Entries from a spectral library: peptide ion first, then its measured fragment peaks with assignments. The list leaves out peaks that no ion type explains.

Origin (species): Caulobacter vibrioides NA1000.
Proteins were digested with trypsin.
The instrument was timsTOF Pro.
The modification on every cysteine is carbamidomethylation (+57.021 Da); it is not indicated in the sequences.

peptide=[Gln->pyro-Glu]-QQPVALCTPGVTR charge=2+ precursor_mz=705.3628
337.153 (1.00) <b3>
381.249 (0.22) <int. PVAL>
408.226 (0.29) <a4>
436.222 (0.85) <b4>
487.756 (0.24) <y9++>
507.258 (0.76) <b5>
529.308 (0.27) <y5>
585.812 (0.31) <y11++>
630.359 (0.18) <y6>
696.841 (0.43) <parent-NH3++>
790.387 (0.50) <y7>
885.470 (0.07) <y8-H2O>
903.462 (0.96) <y8>
960.453 (0.13) <b9-H2O>
974.507 (0.43) <y9>
975.516 (0.48) <y9 13C>
1056.555 (0.14) <y10-NH3>
Conf.: 99%

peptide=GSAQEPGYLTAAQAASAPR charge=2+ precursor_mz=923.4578
326.148 (0.02) <b4-H2O>
430.239 (0.04) <y4>
445.204 (0.06) <a5>
455.187 (0.02) <b5-H2O>
473.198 (0.20) <b5>
501.271 (0.02) <y5>
570.256 (0.02) <b6>
572.316 (0.04) <y6>
599.279 (0.02) <a7>
627.279 (0.04) <b7>
771.409 (0.02) <y8>
772.315 (0.02) <b8-H2O>
790.334 (0.09) <b8>
815.921 (0.03) <y16++>
886.385 (0.01) <b9-NH3>
943.493 (0.07) <y10>
1004.472 (0.02) <b10>
1056.571 (0.05) <y11>
1356.667 (0.02) <y14-NH3>
1373.714 (0.47) <y14>
1574.768 (0.02) <b17>
1845.911 (1.00) <parent>
Conf.: 99%

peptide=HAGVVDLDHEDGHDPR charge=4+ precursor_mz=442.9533
209.103 (0.09) <b2>
248.113 (0.09) <b3-H2O>
255.140 (0.16) <y2-NH3>
266.124 (0.06) <b3>
272.169 (1.00) <y2>
321.472 (0.07) <y8+++>
337.195 (0.17) <a4>
365.191 (0.36) <b4>
382.133 (0.16) <int. DHE>
446.251 (0.07) <b5-H2O>
463.730 (0.06) <b9-H2O++>
464.265 (0.15) <b5>
539.227 (0.09) <y9++>
579.287 (0.20) <b6>
581.284 (0.17) <y5>
825.344 (0.06) <y7>
Conf.: 99%

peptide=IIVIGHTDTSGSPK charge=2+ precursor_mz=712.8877
227.177 (0.07) <b2>
326.245 (0.10) <b3>
409.221 (0.01) <int. IGHT>
439.321 (0.02) <b4>
456.217 (0.02) <y9-H2O++>
484.721 (0.03) <y10-H2O++>
493.722 (0.01) <y10++>
550.269 (0.11) <y11++>
590.798 (0.03) <y12-H2O++>
633.419 (0.02) <b6>
656.343 (0.02) <y13++>
691.324 (0.01) <y7>
792.364 (0.05) <y8>
849.472 (0.02) <b8>
929.431 (0.04) <y9>
968.444 (0.01) <y10-H2O>
986.460 (0.13) <y10>
1099.540 (0.04) <y11>
1181.627 (0.01) <b12>
1198.603 (0.10) <y12>
1424.769 (1.00) <parent>
Conf.: 99%